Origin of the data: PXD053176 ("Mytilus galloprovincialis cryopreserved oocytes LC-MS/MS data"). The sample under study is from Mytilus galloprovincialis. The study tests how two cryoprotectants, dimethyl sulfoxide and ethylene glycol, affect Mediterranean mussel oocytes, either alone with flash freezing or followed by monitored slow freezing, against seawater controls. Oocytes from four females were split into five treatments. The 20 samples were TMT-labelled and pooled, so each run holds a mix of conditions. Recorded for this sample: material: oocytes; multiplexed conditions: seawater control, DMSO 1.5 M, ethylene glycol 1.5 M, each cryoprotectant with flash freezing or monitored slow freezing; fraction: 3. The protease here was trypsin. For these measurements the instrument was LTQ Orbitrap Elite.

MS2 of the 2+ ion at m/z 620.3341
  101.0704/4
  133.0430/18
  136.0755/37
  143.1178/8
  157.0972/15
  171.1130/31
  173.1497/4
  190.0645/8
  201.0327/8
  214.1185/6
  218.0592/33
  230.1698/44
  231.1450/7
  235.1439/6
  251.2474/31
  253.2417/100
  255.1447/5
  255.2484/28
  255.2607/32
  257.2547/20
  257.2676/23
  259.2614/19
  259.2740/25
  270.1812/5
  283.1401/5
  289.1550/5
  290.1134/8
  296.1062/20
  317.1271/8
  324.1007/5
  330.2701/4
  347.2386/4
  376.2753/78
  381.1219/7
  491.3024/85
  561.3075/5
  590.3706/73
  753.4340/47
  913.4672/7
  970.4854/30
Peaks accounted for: 133.0430 = imm(C(cam)), 136.0755 = imm(Y), 143.1178 = a(2), 157.0972 = int GV, 171.1130 = b(2), 190.0645 = int GC(+57.02)-28, 214.1185 = int GVG, 218.0592 = int GC(+57.02), 230.1698 = whole tag, 270.1812 = b(3), 296.1062 = int C(+57.02)Y-28, 317.1271 = int VGC(+57.02), 324.1007 = int C(+57.02)Y, 376.2753 = y(1), 381.1219 = int GC(+57.02)Y, 491.3024 = y(2), 590.3706 = y(3), 753.4340 = y(4), 913.4672 = y(5), 970.4854 = y(6)
Candidate peptides:
* IGVGC(+57.02)YVDK(+229.16) - firm, 99%
Mods: carbamidomethylation on C5 and a TMT 6/10/11-plex tag on K9
Precursor mass error: +0.4 ppm
Intensity explained: 62%